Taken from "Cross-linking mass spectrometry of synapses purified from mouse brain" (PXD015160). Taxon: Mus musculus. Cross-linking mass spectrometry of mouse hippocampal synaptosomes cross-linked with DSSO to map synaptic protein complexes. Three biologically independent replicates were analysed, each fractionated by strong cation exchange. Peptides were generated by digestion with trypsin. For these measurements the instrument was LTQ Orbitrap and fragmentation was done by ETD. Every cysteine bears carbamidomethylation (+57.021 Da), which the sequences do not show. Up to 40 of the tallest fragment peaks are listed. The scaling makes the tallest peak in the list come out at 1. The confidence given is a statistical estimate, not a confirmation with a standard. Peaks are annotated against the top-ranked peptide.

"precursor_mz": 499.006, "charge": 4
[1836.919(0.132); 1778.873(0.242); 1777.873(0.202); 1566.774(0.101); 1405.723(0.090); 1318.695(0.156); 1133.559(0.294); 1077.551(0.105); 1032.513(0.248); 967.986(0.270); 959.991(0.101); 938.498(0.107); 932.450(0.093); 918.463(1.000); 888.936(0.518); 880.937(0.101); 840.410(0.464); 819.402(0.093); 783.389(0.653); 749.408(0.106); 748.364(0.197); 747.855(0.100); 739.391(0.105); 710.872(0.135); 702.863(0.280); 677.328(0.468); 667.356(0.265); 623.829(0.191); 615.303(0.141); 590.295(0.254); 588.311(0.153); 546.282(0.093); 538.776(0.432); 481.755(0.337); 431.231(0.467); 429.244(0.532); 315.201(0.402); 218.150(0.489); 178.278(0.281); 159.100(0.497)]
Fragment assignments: z1 +R 159.100; z2 +R 315.201; z3 +N 429.244; z7++ 431.231; z8++ +T 481.755; z9++ +N 538.776; z10++ +V 588.311; z11++ +A 623.829; z13++ +SA 702.863; z16++ +M[+15.9949]PQ 888.936; z17++ +S 932.450; c2 +LS 218.150; c5 +M[+15.9949]PQ 590.295; c6 +S 677.328; c7 +A 748.364; c8 +A 819.402; c9 +V 918.463; c10 +N 1032.513; c11 +T 1133.559; c15++ 783.389; c16++ +N 840.410; z9+H 1077.551; z12+H 1318.695; z13+H 1405.723; z16+H 1777.873; z16+H isotope 1778.873
First choice: LSM[+15.9949]PQSAAVNTTPPHNRR
Est. probability: 0.99
Mods: oxidation on M3
Elemental formula: C82H137N29O27S
Calculated mass: 1991.9959 Da
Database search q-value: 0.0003
Stretches of unproven order: M3-Q5, T12-H15